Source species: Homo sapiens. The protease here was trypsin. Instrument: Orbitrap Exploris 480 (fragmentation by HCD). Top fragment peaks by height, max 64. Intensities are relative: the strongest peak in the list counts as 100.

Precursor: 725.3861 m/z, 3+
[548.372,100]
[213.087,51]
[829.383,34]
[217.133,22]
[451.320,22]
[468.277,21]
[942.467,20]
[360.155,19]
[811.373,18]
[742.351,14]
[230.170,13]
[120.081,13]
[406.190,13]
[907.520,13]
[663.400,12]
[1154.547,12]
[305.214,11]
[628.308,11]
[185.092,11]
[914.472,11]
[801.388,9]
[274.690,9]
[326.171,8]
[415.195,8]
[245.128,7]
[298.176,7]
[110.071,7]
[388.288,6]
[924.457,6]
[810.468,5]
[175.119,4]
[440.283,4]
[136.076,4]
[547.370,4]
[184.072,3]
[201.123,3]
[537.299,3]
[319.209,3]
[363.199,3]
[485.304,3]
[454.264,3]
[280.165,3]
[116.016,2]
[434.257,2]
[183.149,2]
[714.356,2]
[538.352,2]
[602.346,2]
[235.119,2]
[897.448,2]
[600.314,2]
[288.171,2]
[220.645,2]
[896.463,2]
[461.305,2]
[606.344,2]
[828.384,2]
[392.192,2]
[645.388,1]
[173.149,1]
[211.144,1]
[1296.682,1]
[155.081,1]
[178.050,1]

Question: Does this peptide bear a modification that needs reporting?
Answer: Yes, modified as follows: a TMTpro tag on the N-terminus, carbamidomethylation on C2 and a TMTpro tag on K13.

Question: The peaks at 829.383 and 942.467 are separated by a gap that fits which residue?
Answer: The gap comes to 113.084. The residue that fits is leucine or isoleucine (L/I), residue mass 113.084.

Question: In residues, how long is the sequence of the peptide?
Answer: Length: 13 residues.

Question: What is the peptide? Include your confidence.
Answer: (tmtpro)-YC(cam)NSLPDIPFDPK(tmtpro) (99%)

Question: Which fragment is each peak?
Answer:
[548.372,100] y2
[213.087,51] PD internal
[829.383,34] b4
[217.133,22] PF-CO internal
[451.320,22] y1
[468.277,21] b1
[942.467,20] b5
[360.155,19] PFD internal
[811.373,18] b4-H2O
[742.351,14] b3
[230.170,13] ?
[120.081,13] Imm-F
[406.190,13] ?
[907.520,13] y5
[663.400,12] y3
[1154.547,12] b7
[305.214,11] tag ion
[628.308,11] b2
[185.092,11] PD-CO internal
[914.472,11] a5
[801.388,9] a4
[274.690,9] y2++
[326.171,8] LPD internal
[415.195,8] ?
[245.128,7] PF internal
[298.176,7] SLP internal
[110.071,7] ?
[388.288,6] ?
[924.457,6] b5-H2O
[810.468,5] y4
[175.119,4] ?
[440.283,4] a1
[136.076,4] Imm-Y
[547.370,4] ?
[184.072,3] ?
[201.123,3] SL internal
[537.299,3] ?
[319.209,3] ?
[363.199,3] ?
[485.304,3] ?
[454.264,3] y5++
[280.165,3] SLP-H2O internal
[116.016,2] ?
[434.257,2] ?
[183.149,2] LP-CO internal
[714.356,2] a3
[538.352,2] ?
[602.346,2] ?
[235.119,2] ?
[897.448,2] ?
[600.314,2] a2
[288.171,2] ?
[220.645,2] ?
[896.463,2] ?
[461.305,2] ?
[606.344,2] ?
[828.384,2] ?
[392.192,2] ?
[645.388,1] y3-H2O
[173.149,1] ?
[211.144,1] LP internal
[1296.682,1] ?
[155.081,1] ?
[178.050,1] ?

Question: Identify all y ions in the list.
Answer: y1, y2, y3, y4 and y5.

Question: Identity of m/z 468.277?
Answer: m/z 468.277 is identified as b1, representing the first residue (Y), charge 1+.